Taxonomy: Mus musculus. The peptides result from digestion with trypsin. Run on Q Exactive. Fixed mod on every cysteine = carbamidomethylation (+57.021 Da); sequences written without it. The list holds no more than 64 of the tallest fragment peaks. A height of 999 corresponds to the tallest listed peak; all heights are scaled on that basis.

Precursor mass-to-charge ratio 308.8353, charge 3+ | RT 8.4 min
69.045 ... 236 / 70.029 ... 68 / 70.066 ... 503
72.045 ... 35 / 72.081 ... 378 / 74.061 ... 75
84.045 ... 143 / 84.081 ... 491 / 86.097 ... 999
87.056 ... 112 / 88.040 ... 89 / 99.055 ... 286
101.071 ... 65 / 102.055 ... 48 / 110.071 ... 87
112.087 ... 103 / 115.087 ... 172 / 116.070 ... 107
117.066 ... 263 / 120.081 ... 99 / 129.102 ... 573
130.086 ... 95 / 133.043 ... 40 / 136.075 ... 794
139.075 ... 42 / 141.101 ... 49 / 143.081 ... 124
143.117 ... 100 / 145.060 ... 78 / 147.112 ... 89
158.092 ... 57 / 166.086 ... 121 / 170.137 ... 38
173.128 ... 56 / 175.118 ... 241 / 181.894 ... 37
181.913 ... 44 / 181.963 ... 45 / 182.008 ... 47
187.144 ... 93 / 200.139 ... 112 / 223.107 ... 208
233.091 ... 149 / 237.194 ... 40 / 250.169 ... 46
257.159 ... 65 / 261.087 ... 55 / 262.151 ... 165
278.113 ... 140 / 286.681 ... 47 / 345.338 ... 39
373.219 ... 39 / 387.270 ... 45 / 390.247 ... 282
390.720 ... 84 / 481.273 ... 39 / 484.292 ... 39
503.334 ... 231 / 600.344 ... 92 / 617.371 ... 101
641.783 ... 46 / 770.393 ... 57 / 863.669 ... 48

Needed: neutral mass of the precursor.
923.484 Da; that is (m/z − 1.00728) times 3.

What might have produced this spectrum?
1) GSYNIKSR	99%

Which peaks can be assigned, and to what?
84.081 is imm. K-NH3, 86.097 is imm. L/I, 87.056 is imm. N, 112.087 is imm. R-NH3, 117.066 is a2, 136.075 is imm. Y, 145.060 is b2, 158.092 is y1-NH3, 175.118 is y1, 262.151 is y2, 373.219 is y3-NH3, 390.247 is y3, 390.720 is y6²⁺, 600.344 is y5-NH3, 617.371 is y5

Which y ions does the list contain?
y1, y2, y3, y5 and y6.

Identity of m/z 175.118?
At m/z 175.118 the ion is y1, which denotes the last residue (R), charge 1+.

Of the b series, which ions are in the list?
b2.

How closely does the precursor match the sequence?
The computed m/z is 308.8348; the error is therefore +1.7 ppm.